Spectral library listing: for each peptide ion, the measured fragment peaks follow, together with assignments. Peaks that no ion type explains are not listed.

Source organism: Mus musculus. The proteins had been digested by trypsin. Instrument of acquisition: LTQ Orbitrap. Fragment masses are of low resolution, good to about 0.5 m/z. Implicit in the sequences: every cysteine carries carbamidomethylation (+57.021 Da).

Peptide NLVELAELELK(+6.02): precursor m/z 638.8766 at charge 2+
200.2(10) "a2",
228.2(12) "b2",
266.4(7) "y2",
309.3(3) "b3-H2O",
327.3(37) "b3",
377.4(11) "y3-H2O",
395.4(14) "y3",
456.2(5) "b4",
508.4(7) "y4",
569.3(15) "b5",
619.5(13) "y5-H2O",
620.5(17) "y5-NH3",
623.5(10) "b6-NH3",
630.1(28) "parent-H2O^2",
708.5(35) "y6",
769.6(6) "b7",
821.7(22) "y7",
822.7(6) "y7 iso1",
882.4(31) "b8",
883.6(3) "b8 iso1",
950.7(100) "y8",
994.5(4) "b9-NH3",
1049.6(77) "y9",
1124.7(14) "b10"
P(correct): 99%

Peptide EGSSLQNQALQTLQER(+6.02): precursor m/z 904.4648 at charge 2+
438.3(54) "y3",
551.4(8) "y4",
584.3(8) "b6-H2O",
652.5(100) "y5",
653.5(24) "y5 iso1",
698.4(12) "b7-H2O",
762.5(12) "y6-H2O",
780.5(69) "y6",
781.6(24) "y6 iso1",
893.6(63) "y7",
894.7(23) "y7 iso1",
964.7(37) "y8",
1028.7(9) "b10",
1092.7(21) "y9",
1093.6(12) "y9 iso1",
1206.8(36) "y10",
1207.7(35) "y10 iso1",
1334.8(31) "y11",
1335.7(29) "y11 iso1"
P(correct): 99%

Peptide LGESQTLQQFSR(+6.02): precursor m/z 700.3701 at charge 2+
268.1(17) "y2",
415.2(40) "y3",
543.4(65) "y4",
544.4(11) "y4 iso1",
616.4(11) "b6",
671.4(72) "y5",
691.4(100) "parent-H2O^2",
767.2(13) "y6-NH3",
784.3(84) "y6",
839.3(14) "b8-H2O",
857.2(13) "b8",
885.3(66) "y7",
886.3(17) "y7 iso1",
985.3(13) "b9",
1013.4(26) "y8",
1100.3(28) "y9",
1132.3(19) "b10"
P(correct): 99%

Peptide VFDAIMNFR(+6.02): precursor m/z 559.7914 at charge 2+
181.2(2) "y1",
219.1(10) "a2",
247.2(15) "b2",
328.3(11) "y2",
362.2(12) "b3",
405.3(5) "a4",
433.2(19) "b4",
442.3(30) "y3",
501.2(4) "y8-H2O^2",
510.3(6) "y8^2",
518.4(7) "a5",
528.4(4) "b5-H2O",
546.3(43) "b5",
547.2(2) "b5 iso1",
551.1(23) "parent-H2O^2",
573.5(77) "y4",
649.4(2) "a6",
677.3(18) "b6",
686.4(42) "y5",
757.5(20) "y6",
774.4(6) "b7-NH3",
872.4(100) "y7",
938.5(2) "b8",
1019.6(2) "y8"
P(correct): 99%